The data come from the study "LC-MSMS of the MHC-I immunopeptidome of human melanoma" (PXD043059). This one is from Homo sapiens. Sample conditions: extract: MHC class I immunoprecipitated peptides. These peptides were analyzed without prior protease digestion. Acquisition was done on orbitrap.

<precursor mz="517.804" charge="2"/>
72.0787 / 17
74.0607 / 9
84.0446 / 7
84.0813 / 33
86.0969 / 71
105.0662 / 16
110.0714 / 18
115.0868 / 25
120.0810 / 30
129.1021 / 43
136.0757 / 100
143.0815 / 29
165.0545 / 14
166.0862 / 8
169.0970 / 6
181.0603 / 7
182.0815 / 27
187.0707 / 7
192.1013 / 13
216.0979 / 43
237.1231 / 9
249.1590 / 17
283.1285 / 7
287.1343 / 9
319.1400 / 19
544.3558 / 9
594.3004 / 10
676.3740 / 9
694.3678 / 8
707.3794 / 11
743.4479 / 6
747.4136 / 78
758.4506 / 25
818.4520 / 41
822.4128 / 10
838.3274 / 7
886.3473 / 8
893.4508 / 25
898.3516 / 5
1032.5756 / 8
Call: YLDVKQRL - favoured
Peak labels:
imm. V	72.0787
imm. Q-NH3	84.0446
imm. K-NH3	84.0813
imm. L/I	86.0969
imm. Y	136.0757
a2	249.1590
y4	544.3558
b6	747.4136
y6	758.4506